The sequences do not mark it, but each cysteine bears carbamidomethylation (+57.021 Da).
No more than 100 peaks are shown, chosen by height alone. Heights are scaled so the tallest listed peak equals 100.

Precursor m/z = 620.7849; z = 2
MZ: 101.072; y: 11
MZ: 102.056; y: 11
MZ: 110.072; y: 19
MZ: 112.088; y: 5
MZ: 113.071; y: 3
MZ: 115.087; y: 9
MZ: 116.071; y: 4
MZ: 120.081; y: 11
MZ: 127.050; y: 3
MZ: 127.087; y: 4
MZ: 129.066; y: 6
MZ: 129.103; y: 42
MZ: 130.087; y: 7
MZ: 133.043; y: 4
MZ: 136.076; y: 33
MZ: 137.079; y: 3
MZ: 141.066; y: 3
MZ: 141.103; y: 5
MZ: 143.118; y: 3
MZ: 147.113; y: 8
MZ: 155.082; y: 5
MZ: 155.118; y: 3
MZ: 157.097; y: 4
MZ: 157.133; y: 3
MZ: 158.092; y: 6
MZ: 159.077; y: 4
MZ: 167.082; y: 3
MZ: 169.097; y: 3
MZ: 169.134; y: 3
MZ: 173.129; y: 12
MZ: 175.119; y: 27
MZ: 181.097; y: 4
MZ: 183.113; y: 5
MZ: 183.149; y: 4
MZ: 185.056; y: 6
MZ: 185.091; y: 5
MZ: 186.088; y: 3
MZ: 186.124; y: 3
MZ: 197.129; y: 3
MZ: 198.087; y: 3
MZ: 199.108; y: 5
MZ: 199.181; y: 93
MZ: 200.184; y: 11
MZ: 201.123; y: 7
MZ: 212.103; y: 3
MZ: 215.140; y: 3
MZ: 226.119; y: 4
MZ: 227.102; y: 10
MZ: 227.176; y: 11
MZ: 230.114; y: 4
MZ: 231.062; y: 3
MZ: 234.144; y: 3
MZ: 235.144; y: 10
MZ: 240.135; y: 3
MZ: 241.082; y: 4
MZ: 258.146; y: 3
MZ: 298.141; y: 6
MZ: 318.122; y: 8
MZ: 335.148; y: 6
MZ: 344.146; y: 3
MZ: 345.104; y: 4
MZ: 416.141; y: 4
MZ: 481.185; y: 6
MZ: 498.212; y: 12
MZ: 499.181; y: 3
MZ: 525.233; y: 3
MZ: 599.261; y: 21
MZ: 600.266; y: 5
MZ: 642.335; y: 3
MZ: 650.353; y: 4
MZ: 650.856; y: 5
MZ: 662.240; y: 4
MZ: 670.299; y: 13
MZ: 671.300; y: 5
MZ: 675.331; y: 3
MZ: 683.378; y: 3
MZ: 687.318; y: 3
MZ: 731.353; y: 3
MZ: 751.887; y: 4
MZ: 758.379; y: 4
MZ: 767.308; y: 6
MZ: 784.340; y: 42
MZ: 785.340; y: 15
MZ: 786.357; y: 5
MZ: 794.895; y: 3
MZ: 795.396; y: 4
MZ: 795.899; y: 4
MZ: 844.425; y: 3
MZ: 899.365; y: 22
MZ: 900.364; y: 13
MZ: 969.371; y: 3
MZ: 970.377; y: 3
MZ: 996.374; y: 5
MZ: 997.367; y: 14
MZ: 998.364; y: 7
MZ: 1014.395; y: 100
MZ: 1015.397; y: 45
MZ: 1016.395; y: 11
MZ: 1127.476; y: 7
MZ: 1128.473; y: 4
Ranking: {"IIN(+0.98)DNATYCR": 0.99}
Mods: deamidation on N3
Theoretical neutral mass: 1239.5554 Da
Precursor error: -0.1 ppm
Intensity explained: 62%
Cleavages seen: 9 of 9
From protein: Nucleolar protein 56 (NOP56, O00567)
Position in protein: 203-212
Measured neutral mass: 1239.555 Da
Residues whose order the peaks leave open: none
Fragment assignments: y8 (1014.395) | a2 (199.181) | y8 isotope (1015.397) | y6 (784.340) | immonium Y (136.076) | y1 (175.119) | y7 (899.365) | y4 (599.261) | y6 isotope (785.340) | y8-17 (997.367) | y5 (670.299) | y7 isotope (900.364) | y3 (498.212) | y8 2nd isotope (1016.395) | b2 (227.176) | a2 isotope (200.184) | y2-17 (318.122) | y9 (1127.476) | y8-17 isotope (998.364) | y6-17 (767.308) | y3-17 (481.185) | y1-17 (158.092) | y2 (335.148) | y8-18 (996.374) | y4 isotope (600.266) | y5 isotope (671.300) | immonium R-17 (112.088) | y9 isotope (1128.473) | internal-N(+0.98)DN (345.104) | internal-N(+0.98)DNA (416.141) | immonium C(cam) (133.043) | internal-N(+0.98)D (231.062) | internal-IN(+0.98)D (344.146) | immonium Y isotope (137.079) | y8-17^2 (499.181) | internal-NA (186.088)

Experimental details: Sample species: Homo sapiens. Sample conditions: material: peripheral blood mononuclear cells; treatment: inflammatory stimulation; extract: nuclear proteins; method: Q Exactive LC-MS/MS. The proteins had been digested by trypsin. Spectra were acquired by HCD fragmentation.